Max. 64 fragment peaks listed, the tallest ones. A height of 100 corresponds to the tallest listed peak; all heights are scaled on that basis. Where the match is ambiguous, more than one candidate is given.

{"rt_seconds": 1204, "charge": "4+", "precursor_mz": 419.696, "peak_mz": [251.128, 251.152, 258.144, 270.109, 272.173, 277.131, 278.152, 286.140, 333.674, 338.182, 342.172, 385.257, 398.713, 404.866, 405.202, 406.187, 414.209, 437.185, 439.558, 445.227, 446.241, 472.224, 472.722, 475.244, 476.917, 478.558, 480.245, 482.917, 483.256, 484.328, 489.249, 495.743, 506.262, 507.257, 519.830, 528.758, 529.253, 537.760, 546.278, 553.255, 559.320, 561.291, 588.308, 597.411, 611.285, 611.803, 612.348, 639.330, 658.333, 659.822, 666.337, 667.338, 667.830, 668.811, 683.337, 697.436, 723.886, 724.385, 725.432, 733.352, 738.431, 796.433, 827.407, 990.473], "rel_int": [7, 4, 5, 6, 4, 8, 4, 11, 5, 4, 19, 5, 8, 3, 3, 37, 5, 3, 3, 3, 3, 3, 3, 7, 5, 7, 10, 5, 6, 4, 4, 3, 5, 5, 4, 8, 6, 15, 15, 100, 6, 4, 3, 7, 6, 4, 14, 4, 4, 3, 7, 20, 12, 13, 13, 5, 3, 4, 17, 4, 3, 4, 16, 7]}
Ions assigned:
338.182 → y2
475.244 → y3
546.278 → y4
683.337 → y5
342.172 → y5 2+
398.713 → y6 2+
480.245 → y7 2+
537.760 → y8 2+
668.811 → y10 2+
478.558 → y11 3+
529.253 → y4-NH3
528.758 → y8-H2O 2+
270.109 → int(GPD)
Proposed sequence: GQGPDFDYLHAHYR 0.99
PTMs: none | Chemical formula: C76H102N22O22 | Monoisotopic mass: 1674.7539 Da | Matched intensity: 24% | Precursor neutral mass: 1674.755 Da

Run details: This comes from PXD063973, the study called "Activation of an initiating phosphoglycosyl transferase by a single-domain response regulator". Sample origin: Myxococcus xanthus DK 1622. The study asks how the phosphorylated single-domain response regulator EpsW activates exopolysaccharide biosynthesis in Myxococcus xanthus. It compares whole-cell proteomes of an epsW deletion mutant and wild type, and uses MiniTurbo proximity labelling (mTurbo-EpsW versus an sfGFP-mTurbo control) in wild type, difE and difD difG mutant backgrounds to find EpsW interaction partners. Conditions of this sample: strain: DK1622 background; material: cells. Proteolysis: trypsin. These are HCD spectra acquired on Orbitrap Exploris 480.